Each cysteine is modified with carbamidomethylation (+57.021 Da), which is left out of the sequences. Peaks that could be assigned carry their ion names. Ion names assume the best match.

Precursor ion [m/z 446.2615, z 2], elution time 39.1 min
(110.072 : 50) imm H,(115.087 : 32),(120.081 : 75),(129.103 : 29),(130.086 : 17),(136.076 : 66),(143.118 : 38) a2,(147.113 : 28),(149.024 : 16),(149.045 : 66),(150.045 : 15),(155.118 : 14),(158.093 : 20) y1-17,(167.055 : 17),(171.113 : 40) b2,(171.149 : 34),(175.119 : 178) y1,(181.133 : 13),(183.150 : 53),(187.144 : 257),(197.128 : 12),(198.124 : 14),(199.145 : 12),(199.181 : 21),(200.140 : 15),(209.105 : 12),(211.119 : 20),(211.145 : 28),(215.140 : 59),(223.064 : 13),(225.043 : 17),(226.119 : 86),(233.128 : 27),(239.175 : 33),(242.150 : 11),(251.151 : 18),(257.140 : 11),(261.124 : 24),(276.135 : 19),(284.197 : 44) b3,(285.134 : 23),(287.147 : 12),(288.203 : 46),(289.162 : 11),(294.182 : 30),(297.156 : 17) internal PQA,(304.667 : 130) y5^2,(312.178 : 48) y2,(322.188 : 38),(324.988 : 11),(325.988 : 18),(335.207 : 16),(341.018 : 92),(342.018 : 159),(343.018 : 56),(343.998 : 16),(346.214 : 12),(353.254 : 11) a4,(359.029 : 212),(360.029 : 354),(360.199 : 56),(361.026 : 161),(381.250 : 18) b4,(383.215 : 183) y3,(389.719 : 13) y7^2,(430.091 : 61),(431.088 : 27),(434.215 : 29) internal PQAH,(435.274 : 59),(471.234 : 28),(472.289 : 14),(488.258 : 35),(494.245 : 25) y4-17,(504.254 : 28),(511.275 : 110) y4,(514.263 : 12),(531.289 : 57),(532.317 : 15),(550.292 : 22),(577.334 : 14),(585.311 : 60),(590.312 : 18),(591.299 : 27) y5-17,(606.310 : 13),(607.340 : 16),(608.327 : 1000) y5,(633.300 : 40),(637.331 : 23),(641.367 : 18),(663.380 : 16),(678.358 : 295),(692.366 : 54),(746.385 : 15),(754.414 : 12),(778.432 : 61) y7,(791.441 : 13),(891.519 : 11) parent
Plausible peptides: {"LGIPQAHR": "99%"}
Chemical formula: C39H66N14O10
Error: -0.2 ppm
Backbone bonds with an ion: 7 of 7
Protein match: Mitotic interactor and substrate of PLK1 (MISP, Q8IVT2)
Protein positions: 10-17
Stretches of unproven order: none

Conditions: The sample analysed here came from Homo sapiens. Spectra were acquired by HCD fragmentation.